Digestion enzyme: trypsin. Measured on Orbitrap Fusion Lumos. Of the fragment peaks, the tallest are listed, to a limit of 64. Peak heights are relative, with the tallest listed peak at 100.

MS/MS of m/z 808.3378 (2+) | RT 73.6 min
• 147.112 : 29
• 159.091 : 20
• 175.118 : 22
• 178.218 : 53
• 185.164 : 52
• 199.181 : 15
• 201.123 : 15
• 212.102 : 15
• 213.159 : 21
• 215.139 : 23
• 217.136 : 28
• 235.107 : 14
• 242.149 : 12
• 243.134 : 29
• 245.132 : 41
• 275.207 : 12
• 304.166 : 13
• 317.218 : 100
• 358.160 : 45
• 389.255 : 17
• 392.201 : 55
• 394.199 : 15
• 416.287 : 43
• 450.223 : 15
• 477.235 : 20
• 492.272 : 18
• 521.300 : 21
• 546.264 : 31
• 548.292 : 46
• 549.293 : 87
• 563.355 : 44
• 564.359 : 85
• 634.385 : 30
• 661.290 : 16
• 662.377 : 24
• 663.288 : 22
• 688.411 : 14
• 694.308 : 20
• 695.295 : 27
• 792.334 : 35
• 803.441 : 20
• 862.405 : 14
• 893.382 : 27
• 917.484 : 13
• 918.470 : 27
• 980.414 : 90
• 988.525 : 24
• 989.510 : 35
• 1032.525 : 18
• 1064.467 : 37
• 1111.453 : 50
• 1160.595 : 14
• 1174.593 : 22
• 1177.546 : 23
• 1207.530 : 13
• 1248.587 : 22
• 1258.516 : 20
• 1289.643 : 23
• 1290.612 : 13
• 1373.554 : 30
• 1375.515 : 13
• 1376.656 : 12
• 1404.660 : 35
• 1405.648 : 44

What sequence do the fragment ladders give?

The 2+ precursor ion, m/z 808.3378, has neutral mass 1614.661 Da.

y-ion series, C-terminus onward, starting at 19.018 (water plus a proton):
y1 175.118: +156.100 = R
y2 304.166: +129.048 = E
y 546.264: +242.098 = possibly N + Q
y 661.290: +115.026 = D
y 792.334: +131.044 = M
y 893.382: +101.048 = T
y 980.414: +87.032 = S
y 1111.453: +131.039 = M
y 1258.516: +147.063 = F
y 1373.554: +115.038 = D
Last y -> MH+ (whole peptide): 242.11 = possibly E + L/I, or N + Q

The b ions, taken from the N-terminus, build up from a proton (1.007):
b2 243.134: +242.127 = possibly E + L/I, or K + N
b3 358.160: +115.026 = D

Partial sequence: <gap 242.127>DFMSTMD<gap 242.098>ER.

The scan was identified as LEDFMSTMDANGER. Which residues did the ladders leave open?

242.127 Da is LE, whose residues add up to 242.127.
242.098 Da is ANG, whose residues add up to 242.102.
Calculated mass 1614.665 Da; observed 1614.661 Da.

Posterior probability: 0.99
Assignments:
m/z 175.118: y1
m/z 215.139: a2
m/z 243.134: b2
m/z 304.166: y2
m/z 358.160: b3
m/z 546.264: y5
m/z 661.290: y6
m/z 792.334: y7
m/z 893.382: y8
m/z 980.414: y9
m/z 1111.453: y10
m/z 1258.516: y11
m/z 1373.554: y12